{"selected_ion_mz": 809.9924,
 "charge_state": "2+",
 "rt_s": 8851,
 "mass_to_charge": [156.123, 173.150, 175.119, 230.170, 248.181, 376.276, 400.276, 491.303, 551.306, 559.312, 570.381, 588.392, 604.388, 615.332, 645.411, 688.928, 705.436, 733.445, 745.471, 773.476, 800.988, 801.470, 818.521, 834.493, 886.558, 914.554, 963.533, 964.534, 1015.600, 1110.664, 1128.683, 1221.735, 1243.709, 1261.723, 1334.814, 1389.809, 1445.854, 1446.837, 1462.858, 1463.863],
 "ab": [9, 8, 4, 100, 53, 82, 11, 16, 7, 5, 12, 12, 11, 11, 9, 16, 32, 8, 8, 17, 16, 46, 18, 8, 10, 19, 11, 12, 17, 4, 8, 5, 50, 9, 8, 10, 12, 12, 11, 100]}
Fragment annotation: whole tag = 230.170; y1 = 376.276; b9 = 1243.709; b5 = 801.470; y4 = 705.436; b6 = 914.554; y5 = 818.521; b7 = 1015.600; a5 = 773.476; y2 = 491.303; parent-H2O++ = 800.988; y8++ = 688.928; y6++ = 588.392; y3 = 604.388; a6 = 886.558; y7++ = 645.411; b8 = 1128.683; y9++ = 745.471; b8-H2O = 1110.664
Peptide candidates:
1. (ac)-SLSNK(tmt)LTLDK(tmt) 99%
Precursor mass error: -0.3 ppm; Intensity explained: 60%; From protein: Phosphoglycerate kinase 1 (PGK1, P00558); Protein positions: 2-11; Protein's organism: Homo sapiens; Order not fixed by the main ion series: none

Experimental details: The sample was taken from Homo sapiens. Recorded for this sample: material: lung tissue; clinical group: never-smoker lung adenocarcinoma without EGFR or ALK alteration; extract: tryptic peptides, high-pH reversed-phase fraction, global proteome; fraction: 9. Digestion enzyme: trypsin. Instrument used: Q Exactive. Fragmentation used: HCD.